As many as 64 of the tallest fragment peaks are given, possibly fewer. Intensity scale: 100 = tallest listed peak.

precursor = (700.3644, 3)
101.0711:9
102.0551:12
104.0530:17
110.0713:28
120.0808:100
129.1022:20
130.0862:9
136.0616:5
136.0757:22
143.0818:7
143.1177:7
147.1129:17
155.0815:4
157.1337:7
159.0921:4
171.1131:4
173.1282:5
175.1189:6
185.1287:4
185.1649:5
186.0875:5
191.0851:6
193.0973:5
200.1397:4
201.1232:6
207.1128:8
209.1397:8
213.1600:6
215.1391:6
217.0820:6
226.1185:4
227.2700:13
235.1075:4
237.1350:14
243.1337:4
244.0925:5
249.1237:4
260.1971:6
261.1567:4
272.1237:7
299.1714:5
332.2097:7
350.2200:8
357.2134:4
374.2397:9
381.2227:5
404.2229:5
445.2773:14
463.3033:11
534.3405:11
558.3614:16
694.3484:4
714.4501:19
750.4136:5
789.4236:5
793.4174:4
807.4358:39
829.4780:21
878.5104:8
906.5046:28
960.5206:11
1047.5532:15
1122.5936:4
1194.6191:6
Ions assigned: -
Candidates: no peptide assigned

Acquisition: Cleaved with trypsin. Fragmentation type: HCD.